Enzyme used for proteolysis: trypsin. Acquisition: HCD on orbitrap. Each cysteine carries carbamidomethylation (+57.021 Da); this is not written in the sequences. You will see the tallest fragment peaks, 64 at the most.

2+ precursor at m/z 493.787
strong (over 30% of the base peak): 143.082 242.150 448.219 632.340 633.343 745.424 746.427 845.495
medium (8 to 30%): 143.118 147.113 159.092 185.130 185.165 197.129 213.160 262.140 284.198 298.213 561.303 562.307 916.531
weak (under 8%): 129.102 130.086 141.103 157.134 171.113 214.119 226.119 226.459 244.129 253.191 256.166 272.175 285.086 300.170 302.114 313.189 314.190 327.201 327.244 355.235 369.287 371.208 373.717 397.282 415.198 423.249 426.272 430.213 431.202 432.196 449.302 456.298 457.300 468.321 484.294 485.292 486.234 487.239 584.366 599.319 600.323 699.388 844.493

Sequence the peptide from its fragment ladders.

The precursor has m/z 493.787 and charge 2+, which gives a neutral mass of 985.559 Da.

y series, C-terminal residue first, counted from water plus a proton (19.018):
y1 147.113: +128.095 = K
y2 262.140: +115.027 = D
y3 448.219: +186.079 = W
y4 561.303: +113.084 = L/I
y5 632.340: +71.037 = A
y6 745.424: +113.084 = L/I
MH+ - last y ion: 241.14 = a gap that fits L/I + Q (order open)

From the N-terminus, the b series, with one proton (1.007) as its origin:
b2 242.150: +241.143 = a gap that fits L/I + Q (order open)
b3 355.235: +113.085 = L/I
b4 426.272: +71.037 = A

Reading, N- to C-terminus: {241.143}LALWDK (unresolved stretches are given as masses). Leu and Ile weigh the same, so both are written L.

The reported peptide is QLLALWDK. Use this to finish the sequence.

QL weighs 241.143, for the gap of 241.143.
Whole peptide: calculated 985.560 Da, measured 985.559.

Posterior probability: 99%
Fragment annotation:
129.10  y1-H2O
130.09  y1-NH3
147.11  y1
159.09  imm(W)
242.15  b2
244.13  y2-H2O
262.14  y2
298.21  int. LLA
355.24  b3
371.21  int. ALW
415.20  int. LWD
426.27  b4
430.21  y3-H2O
448.22  y3
484.29  int. LALW
486.23  int. ALWD
561.30  y4
632.34  y5
745.42  y6